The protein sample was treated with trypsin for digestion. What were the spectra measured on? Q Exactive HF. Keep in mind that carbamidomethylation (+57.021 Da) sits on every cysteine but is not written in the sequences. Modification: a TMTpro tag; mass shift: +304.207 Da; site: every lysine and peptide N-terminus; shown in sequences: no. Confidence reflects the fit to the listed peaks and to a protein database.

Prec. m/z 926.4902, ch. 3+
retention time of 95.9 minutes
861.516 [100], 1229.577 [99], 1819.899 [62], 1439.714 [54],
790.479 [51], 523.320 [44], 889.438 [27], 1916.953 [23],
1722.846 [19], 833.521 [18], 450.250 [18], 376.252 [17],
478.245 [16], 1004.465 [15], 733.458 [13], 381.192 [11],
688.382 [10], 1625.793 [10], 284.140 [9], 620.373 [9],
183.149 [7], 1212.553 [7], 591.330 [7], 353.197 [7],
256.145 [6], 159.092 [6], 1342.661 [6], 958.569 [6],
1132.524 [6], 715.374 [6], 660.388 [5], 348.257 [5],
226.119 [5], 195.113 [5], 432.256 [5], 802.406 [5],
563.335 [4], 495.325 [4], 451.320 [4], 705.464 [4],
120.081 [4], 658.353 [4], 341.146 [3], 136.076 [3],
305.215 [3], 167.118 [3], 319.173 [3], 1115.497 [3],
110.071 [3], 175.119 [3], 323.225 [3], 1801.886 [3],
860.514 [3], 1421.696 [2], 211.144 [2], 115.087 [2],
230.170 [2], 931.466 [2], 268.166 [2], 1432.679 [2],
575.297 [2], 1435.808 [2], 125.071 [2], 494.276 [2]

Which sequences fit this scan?
AFPLGAPPPWPIPQDSSGPELGSR
How sure: very strong
Close rivals: none

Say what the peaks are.
120.081 imm. F, 159.092 imm. W, 167.118 int. PP-CO, 175.119 y1+, 183.149 int. PL-CO, 195.113 int. PP, 211.144 int. PL, 226.119 int. PQ, 256.145 int. PW-CO, 268.166 int. PLG, 284.140 int. PW, 305.215 cleaved tag, 319.173 y3+, 341.146 int. PQD, 348.257 a1+, 376.252 b1+, 381.192 int. PPW, 432.256 y4+, 478.245 int. PPPW, 494.276 int. PWPI, 495.325 a2+, 523.320 b2+, 575.297 int. PPPWP, 591.330 int. PPWPI, 620.373 b3+, 658.353 y6+, 688.382 int. PPPWPI, 705.464 a4+, 715.374 y7+, 733.458 b4+, 790.479 b5+, 802.406 y8+, 833.521 a6+, 861.516 b6+, 889.438 y9+, 958.569 b7+, 1004.465 y10+, 1115.497 y11-NH3+, 1132.524 y11+, 1212.553 y12-NH3+, 1229.577 y12+, 1342.661 y13+, 1421.696 y14-H2O+, 1435.808 b11+, 1439.714 y14+, 1625.793 y15+, 1722.846 y16+, 1801.886 y17-H2O+, 1819.899 y17+, 1916.953 y18+

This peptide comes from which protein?
Golgi reassembly-stacking protein 1 (Gorasp1, O35254), residues 229 to 252 (not unique: other genes encoding it, 1).

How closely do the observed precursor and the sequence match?
Calculated m/z 926.4909 implies an error of -0.8 ppm.